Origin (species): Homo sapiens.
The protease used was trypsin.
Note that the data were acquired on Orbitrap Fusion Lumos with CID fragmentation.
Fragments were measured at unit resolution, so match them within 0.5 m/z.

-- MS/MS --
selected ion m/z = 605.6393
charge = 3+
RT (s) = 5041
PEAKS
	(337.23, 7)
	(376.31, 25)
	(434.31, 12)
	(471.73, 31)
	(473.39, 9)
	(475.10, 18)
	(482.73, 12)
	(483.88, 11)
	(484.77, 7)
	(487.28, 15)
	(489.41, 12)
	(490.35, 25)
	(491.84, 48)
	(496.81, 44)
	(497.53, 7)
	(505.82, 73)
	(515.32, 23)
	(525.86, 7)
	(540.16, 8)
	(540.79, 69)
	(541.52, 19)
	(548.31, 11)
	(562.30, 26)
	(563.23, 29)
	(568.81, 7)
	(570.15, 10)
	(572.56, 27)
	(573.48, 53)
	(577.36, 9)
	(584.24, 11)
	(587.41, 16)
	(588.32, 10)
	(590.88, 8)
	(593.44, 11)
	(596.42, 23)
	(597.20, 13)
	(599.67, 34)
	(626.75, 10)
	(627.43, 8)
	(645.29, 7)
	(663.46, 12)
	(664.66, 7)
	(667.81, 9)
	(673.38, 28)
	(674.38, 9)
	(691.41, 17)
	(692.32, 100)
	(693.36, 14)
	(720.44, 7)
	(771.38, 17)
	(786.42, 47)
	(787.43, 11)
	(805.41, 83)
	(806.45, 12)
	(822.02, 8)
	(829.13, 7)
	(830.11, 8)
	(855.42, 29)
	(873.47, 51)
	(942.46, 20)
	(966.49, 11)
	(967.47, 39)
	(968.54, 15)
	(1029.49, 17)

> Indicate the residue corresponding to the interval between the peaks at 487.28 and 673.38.
Taking the difference yields 186.10, in agreement with tryptophan (W), residue mass 186.08.

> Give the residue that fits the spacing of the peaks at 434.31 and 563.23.
It works out to 128.92, which fits glutamate (E) (residue mass 129.04).

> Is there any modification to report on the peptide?
Yes. To report: a TMT 6/10/11-plex tag on the N-terminus and carbamidomethylation on C10.

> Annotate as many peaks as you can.
y3 +C[Carbamidomethyl]VR = 434.31, y4 +E = 563.23, y5 +E = 692.32, y6 +I = 805.41, y7 +H = 942.46, y7^2 = 471.73, y8 +S = 1029.49, y8^2 = 515.32, b2 +[TMT6plex]-QE = 487.28, b3 +W = 673.38, b3^2 = 337.23, b4 +I = 786.42, b5 +S = 873.47, b6^2 +H = 505.82, b7^2 +I = 562.30, b8^2 +E = 626.75, b9^2 +E = 691.41, b10^2 +C[Carbamidomethyl] = 771.38, y11-18^2 = 720.44, b5-18 = 855.42, b6-18^2 = 496.81, a3 = 645.29, prec-18^3 = 599.67, b3 13C = 674.38, y5 13C = 693.36, b4 13C = 787.43, y6 13C = 806.45

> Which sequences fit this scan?
[TMT6plex]-QEWISHIEEC[Carbamidomethyl]VR - 99%

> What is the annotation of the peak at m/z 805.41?
At m/z 805.41: y6, corresponding to the last 6 residues (IEECVR), charge 1+.